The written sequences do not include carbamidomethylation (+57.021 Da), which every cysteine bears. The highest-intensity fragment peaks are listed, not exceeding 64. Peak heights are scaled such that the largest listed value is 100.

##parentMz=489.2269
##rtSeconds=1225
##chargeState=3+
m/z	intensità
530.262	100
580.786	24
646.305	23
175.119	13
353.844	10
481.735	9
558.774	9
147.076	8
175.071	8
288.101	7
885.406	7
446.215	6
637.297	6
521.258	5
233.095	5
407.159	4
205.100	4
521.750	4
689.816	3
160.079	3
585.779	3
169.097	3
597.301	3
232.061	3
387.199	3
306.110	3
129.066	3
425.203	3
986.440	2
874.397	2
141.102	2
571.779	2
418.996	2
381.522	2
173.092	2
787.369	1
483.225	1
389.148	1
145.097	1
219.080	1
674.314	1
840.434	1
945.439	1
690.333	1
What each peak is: 175.119 [y1]; 387.199 [y3]; 446.215 [y8^2]; 481.735 [y9^2]; 530.262 [y10^2]; 580.786 [y11^2]; 646.305 [y12^2]; 689.816 [y13^2]; 175.071 [b2]; 306.110 [b3]; 407.159 [b4]; 787.369 [y7-NH3]; 874.397 [y8-NH3]; 945.439 [y9-NH3]; 521.258 [y10-H2O^2]; 521.750 [y10-NH3^2]; 571.779 [y11-H2O^2]; 637.297 [y12-H2O^2]; 288.101 [b3-H2O]; 389.148 [b4-H2O]; 147.076 [a2]; 483.225 [prec-H2O^3]; 141.102 [int. PA-CO]; 169.097 [int. PA]; 205.100 [int. MT-CO]; 219.080 [int. SM]; 233.095 [int. MT]
Top candidate: SSMTPASSSSRPDR
Match confidence: near certain, 99%
Chemical formula: C56H96N20O24S; Matched intensity: 82%; Cleavages seen: 8 of 13; Protein: Interferon regulatory factor 2 (IRF2, P14316); Position in protein: 315-328; Organism: Homo sapiens; Order taken from the database: S7-R11, P12-D13

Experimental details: Species: Homo sapiens. The spectra were recorded with HCD fragmentation.